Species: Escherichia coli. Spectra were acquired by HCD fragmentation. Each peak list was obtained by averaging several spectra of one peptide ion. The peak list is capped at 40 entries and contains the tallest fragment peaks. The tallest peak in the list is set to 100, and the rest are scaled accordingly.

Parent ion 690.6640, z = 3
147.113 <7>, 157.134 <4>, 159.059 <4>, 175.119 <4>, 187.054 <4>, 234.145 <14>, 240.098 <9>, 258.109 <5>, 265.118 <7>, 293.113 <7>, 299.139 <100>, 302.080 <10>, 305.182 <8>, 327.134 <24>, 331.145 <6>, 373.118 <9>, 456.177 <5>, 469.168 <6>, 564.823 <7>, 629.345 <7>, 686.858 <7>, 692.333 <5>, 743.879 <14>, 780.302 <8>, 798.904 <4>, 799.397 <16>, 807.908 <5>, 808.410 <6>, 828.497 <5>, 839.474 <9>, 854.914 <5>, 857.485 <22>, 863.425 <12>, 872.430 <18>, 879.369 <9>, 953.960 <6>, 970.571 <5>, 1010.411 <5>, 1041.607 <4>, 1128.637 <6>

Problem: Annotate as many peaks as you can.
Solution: y3 = 305.182; y8 = 857.485; y9 = 970.571; y10 = 1041.607; y11 = 1128.637; y11(2+) = 564.823; y12(2+) = 629.345; y13(2+) = 686.858; y14(2+) = 743.879; y15(2+) = 807.908; y16(2+) = 872.430; y17(2+) = 953.960; b2 = 327.134; b3 = 456.177; y8-H2O = 839.474; y15-H2O(2+) = 798.904; y15-NH3(2+) = 799.397; y16-H2O(2+) = 863.425; a2 = 299.139; internal EQ-H2O = 240.098; internal EQ = 258.109; internal YE-CO = 265.118; internal YE = 293.113; y15(2+) M+1 = 808.410

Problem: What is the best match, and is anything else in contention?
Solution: YYEQNDESALPRN[+0.9840]IASKA (0.99)

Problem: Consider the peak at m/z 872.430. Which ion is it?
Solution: That's y16(2+) at m/z 872.430, in other words the last 16 residues (EQNDESALPRNIASKA), charge 2+.

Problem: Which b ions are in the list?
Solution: b2 and b3.